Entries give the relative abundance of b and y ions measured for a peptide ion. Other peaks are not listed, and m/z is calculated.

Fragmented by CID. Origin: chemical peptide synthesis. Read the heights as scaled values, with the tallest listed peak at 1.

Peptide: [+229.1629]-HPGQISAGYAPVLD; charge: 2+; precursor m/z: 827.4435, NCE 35
247.129 <0.02> = y2
367.229 <0.11> = b1
443.250 <0.37> = y4
460.761 <0.02> = b7(2+)
489.272 <0.10> = b8(2+)
514.287 <0.14> = y5
521.303 <0.02> = b3
570.804 <0.30> = b9(2+)
606.322 <0.79> = b10(2+)
649.362 <0.07> = b4
654.849 <0.25> = b11(2+)
677.350 <0.03> = y6
704.383 <1.00> = b12(2+)
734.372 <0.13> = y7
760.925 <0.75> = b13(2+)
762.446 <0.33> = b5
805.409 <0.10> = y8
849.478 <0.04> = b6
892.441 <0.04> = y9
920.515 <0.10> = b7
977.537 <0.07> = b8
1005.525 <0.03> = y10
1133.584 <0.01> = y11
1140.600 <0.28> = b9
1211.637 <0.94> = b10
1287.658 <0.07> = y13

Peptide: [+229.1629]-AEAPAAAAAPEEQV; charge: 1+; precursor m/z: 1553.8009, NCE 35
430.250 <0.02> = b2
501.287 <0.17> = b3
598.340 <0.05> = b4
601.283 <0.09> = y5
669.377 <0.20> = b5
672.320 <0.02> = y6
740.414 <0.32> = b6
811.451 <0.45> = b7
882.488 <0.65> = b8
953.525 <1.00> = b9
1053.521 <0.09> = y11
1124.558 <0.03> = y12
1179.621 <0.09> = b11
1308.663 <0.18> = b12
1436.722 <0.20> = b13

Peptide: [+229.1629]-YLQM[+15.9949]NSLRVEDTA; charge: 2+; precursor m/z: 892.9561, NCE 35
634.376 <0.05> = b3
740.395 <0.16> = b10(2+)
797.908 <1.00> = b11(2+)
848.432 <0.11> = b12(2+)

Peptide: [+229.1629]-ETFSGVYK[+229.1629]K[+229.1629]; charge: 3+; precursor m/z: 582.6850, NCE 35
188.642 <0.02> = y1(2+)
359.213 <0.21> = b1
367.270 <0.07> = y2(2+)
376.276 <0.22> = y1
448.802 <0.30> = y3(2+)
460.260 <0.12> = b2
498.336 <0.07> = y4(2+)
526.847 <0.14> = y5(2+)
570.363 <0.14> = y6(2+)
607.329 <0.08> = b3
643.897 <0.30> = y7(2+)
685.890 <0.35> = b8(2+)
694.361 <1.00> = b4
733.534 <0.08> = y2
751.382 <0.13> = b5
850.451 <0.14> = b6
896.597 <0.10> = y3
1013.514 <0.05> = b7
1052.687 <0.02> = y5
1139.719 <0.02> = y6

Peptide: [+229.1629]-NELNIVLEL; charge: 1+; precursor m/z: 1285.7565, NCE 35
473.256 <0.09> = b2
586.340 <0.11> = b3
700.424 <0.45> = y6
813.467 <0.68> = b5
912.535 <0.96> = b6
1025.619 <0.67> = b7
1154.662 <1.00> = b8

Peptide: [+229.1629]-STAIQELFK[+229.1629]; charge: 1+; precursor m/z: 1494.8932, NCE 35
418.250 <0.01> = b2
489.287 <0.13> = b3
523.344 <0.17> = y2
602.371 <0.27> = b4
636.428 <0.31> = y3
730.430 <0.37> = b5
765.471 <0.20> = y4
859.472 <0.91> = b6
893.529 <0.29> = y5
972.556 <1.00> = b7
1006.613 <0.22> = y6
1077.651 <0.19> = y7
1119.625 <0.85> = b8
1178.698 <0.26> = y8